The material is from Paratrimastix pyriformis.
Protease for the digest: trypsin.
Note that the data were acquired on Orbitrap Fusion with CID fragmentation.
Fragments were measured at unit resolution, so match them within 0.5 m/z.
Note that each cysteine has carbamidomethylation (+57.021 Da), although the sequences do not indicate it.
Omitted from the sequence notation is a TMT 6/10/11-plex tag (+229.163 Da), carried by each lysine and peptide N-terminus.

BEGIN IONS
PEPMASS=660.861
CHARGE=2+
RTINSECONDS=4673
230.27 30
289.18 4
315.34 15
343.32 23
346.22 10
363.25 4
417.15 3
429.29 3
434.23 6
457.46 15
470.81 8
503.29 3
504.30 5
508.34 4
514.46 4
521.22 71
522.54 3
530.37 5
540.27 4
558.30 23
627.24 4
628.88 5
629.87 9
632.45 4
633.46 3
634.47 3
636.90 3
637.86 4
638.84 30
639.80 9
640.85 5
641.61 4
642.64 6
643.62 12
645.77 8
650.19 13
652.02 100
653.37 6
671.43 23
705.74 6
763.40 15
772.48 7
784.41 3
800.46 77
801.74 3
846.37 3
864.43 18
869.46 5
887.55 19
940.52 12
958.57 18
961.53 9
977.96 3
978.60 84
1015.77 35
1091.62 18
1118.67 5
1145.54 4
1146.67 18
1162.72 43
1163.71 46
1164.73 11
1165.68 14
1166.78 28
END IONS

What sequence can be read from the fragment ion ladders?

For the precursor at m/z 660.861 in charge state 2+, the neutral mass is 1319.707 Da.

y series, C-terminal residue first, counted from water plus a proton (19.018):
y(n) 363.25: +344.23 = residues left unassigned
y(n) 434.23: +70.98 = A
y(n) 521.22: +86.99 = S
y(n) 650.19: +128.97 = E
y(n) 763.40: +113.21 = L/I
y(n) 864.43: +101.03 = T
y(n) 978.60: +114.17 = N
Mass difference, last y ion to MH+: 342.11 = L/I with the terminal +229.16

With a proton (1.007) as the starting point, the b ladder from the N-terminus reads:
b1 343.32: +342.31 = L/I with the terminal +229.16
b2 457.46: +114.14 = N
b3 558.30: +100.84 = T
b4 671.43: +113.13 = L/I
b5 800.46: +129.03 = E
b6 887.55: +87.09 = S
b7 958.57: +71.02 = A
b8 1015.77: +57.20 = G
b9 1146.67: +130.90 = M
Whole peptide (MH+, less water) minus the last b ion: 156.03 = R

We match the spectrum to INTIESAGMR, calculated mass 1319.707 Da. Telling L from I takes more than these masses.

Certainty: confident, 99%
Marked peaks: 652.02 parent-H2O++, 978.60 y9, 800.46 b5, 521.22 y5, 1015.77 b8, 343.32 b1, 558.30 b3, 671.43 b4, 887.55 b6, 958.57 b7, 864.43 y8, 1146.67 b9, 763.40 y7, 315.34 a1, 457.46 b2, 650.19 y6, 940.52 b7-H2O, 346.22 y3-NH3, 961.53 y9-NH3, 772.48 a5, 653.37 b4-H2O, 434.23 y4, 1118.67 a9, 530.37 a3, 504.30 y5-NH3, 869.46 b6-H2O, 289.18 y2-NH3, 540.27 b3-H2O, 363.25 y3, 632.45 y6-H2O, 417.15 y4-NH3, 503.29 y5-H2O, 846.37 y8-H2O, 429.29 a2